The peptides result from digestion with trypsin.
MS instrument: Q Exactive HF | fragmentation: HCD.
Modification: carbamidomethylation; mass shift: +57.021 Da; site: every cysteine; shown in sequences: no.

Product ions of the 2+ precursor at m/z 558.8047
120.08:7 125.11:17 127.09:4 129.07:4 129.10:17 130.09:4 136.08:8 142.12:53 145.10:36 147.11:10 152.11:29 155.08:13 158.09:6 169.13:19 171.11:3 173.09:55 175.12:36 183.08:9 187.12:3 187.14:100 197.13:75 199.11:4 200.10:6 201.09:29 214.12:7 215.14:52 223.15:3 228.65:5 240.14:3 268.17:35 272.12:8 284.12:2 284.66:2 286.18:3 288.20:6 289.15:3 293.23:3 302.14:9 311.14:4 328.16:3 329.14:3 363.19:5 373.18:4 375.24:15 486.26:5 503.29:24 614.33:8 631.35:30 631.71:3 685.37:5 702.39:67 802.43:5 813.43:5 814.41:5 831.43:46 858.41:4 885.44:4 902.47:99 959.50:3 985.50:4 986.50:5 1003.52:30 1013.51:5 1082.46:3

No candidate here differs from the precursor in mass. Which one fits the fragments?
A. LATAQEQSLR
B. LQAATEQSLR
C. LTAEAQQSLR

C - LTAEAQQSLR. In terms of matched b and y ions, the counts are 7 for A, 5 for B and 11 for C.

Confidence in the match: 0.99
Ion assignments:
ion	m/z
internal TA-CO	145.10
internal TA-H2O	155.08
y1-NH3	158.09
internal TA	173.09
y1	175.12
internal AE-H2O	183.08
a2	187.14
b2-H2O	197.13
internal AQ	200.10
internal AE	201.09
b2	215.14
b3-H2O	268.17
internal AEA	272.12
internal TAE-H2O	284.12
b3	286.18
y2	288.20
internal TAE	302.14
internal AQQ	328.16
y3	375.24
y4	503.29
y5-NH3	614.33
y5	631.35
y6-NH3	685.37
y6	702.39
y7-H2O	813.43
y7-NH3	814.41
y7	831.43
y8-NH3	885.44
y8	902.47
y9-NH3	986.50
y9	1003.52